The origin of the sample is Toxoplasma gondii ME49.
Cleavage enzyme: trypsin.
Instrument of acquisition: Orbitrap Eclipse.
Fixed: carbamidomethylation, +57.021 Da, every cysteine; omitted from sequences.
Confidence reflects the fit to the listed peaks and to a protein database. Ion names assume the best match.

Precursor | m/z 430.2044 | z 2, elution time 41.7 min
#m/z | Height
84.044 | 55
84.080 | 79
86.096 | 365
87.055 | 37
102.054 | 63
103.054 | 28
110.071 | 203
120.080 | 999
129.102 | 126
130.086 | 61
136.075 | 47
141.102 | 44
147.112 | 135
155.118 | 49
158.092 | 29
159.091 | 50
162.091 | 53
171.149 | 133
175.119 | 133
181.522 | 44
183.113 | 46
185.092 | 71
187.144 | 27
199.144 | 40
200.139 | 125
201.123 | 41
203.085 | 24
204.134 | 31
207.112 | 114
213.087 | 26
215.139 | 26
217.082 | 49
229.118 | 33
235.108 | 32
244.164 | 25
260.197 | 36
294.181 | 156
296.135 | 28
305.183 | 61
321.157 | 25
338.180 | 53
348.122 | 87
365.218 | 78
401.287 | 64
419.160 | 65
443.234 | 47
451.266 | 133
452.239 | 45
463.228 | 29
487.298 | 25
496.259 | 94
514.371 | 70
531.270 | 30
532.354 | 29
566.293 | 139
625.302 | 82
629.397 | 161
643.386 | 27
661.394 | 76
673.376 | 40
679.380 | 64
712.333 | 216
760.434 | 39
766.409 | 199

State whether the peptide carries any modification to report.
No modification to report.

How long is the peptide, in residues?
The peptide has 7 residues.

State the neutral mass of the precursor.
858.394 Da, i.e. (m/z − 1.00728) × 2.

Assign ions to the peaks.
84.044,imm(E-H2O)
84.080,imm(K-NH3)
102.054,imm(E)
120.080,imm(F)
129.102,y(1)-H2O
130.086,y(1)-NH3
147.112,y(1)
207.112,a(2)
235.108,b(2)
294.181,y(2)
348.122,int. SEM
365.218,y(3)
419.160,int. SEMA
496.259,y(4)
625.302,y(5)
712.333,y(6)

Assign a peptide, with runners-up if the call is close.
FSEMAFK
Est. probability: 0.99
Looks chimeric with: NLTGHSIDLYR/3 at m/z 430.23, with y(1) 175.119, y(2) 338.180, y(3) 451.266, y(4) 566.293, y(5) 679.380, y(6) 766.409